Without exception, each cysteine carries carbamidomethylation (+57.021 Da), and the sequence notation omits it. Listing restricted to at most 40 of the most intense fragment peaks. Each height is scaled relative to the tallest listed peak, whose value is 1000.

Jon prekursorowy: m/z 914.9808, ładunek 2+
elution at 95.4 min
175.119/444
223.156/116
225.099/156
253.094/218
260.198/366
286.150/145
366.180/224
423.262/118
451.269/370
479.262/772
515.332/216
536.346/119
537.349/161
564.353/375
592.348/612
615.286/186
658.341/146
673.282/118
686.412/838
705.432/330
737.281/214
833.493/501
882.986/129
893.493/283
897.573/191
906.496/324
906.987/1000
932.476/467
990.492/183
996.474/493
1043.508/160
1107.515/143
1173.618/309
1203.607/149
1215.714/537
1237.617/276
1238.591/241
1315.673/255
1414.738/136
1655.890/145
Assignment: LLDHILQPTM(ox)FEDIK
Confidence: fairly high
Mods: oxidation on M10
Calculated mass: 1827.9441 Da
Matched intensity: 46%
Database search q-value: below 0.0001
Observed mass: 1827.947 Da
Order not fixed by the main ion series: L1-H4, P8-D13, I14-K15
Peak annotations: {"260.198": "y2", "366.180": "int. LDH", "451.269": "a4", "479.262": "b4", "564.353": "a5", "592.348": "b5", "705.432": "b6", "737.281": "int. PTM(ox)FED", "833.493": "b7", "882.986": "precursor-CH4SO++", "932.476": "y8-CH4SO", "996.474": "y8", "1107.515": "y9-NH3", "1173.618": "y10-CH4SO", "1237.617": "y10"}

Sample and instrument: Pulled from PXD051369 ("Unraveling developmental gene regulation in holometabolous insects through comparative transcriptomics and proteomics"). Source species: Bombyx mori. Experimental condition: material: whole animal; time: pupa, day 3 post-pupation; stage: pupa. Protease for the digest: trypsin. These are HCD spectra acquired on Orbitrap Exploris 480.